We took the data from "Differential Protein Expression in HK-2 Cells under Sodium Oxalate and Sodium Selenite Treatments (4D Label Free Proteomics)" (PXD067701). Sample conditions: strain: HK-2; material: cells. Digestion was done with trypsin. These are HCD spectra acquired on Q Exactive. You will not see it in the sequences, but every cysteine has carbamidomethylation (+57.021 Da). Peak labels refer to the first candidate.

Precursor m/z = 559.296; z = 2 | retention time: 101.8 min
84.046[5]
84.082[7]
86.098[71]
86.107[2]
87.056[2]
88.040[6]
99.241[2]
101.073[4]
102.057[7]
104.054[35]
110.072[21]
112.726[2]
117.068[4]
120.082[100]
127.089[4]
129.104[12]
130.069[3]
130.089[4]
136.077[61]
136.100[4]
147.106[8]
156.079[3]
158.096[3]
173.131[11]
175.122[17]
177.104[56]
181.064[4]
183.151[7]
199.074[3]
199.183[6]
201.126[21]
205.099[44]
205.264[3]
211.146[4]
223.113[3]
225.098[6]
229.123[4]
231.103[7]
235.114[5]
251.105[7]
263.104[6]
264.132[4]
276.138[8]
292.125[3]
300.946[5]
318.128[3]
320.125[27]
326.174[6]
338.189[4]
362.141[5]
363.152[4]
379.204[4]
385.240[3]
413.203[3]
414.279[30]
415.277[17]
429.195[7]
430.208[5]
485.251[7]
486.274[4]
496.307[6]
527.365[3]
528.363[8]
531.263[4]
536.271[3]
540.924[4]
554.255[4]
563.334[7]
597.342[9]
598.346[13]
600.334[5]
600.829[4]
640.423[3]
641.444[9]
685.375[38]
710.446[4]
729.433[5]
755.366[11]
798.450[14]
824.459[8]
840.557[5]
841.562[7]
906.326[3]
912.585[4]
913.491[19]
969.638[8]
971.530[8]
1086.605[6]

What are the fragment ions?
175.122 = y1 +R, 338.189 = y2 +Y, 485.251 = y3 +F, 598.346 = y4 +L, 685.375 = y5 +S, 798.450 = y6 +I, 913.491 = y7 +D, 205.099 = b2 +GF, 320.125 = b3 +D, 158.096 = y1-NH3, 177.104 = a2, 292.125 = a3, 173.131 = internal IS-CO, 201.126 = internal IS, 229.123 = internal DI, 263.104 = internal FD, 86.098 = imm L/I, 88.040 = imm D, 120.082 = imm F, 136.077 = imm Y

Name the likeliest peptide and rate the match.
GFDISLFYR - very strong, 99%

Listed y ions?
y1, y2, y3, y4, y5, y6 and y7.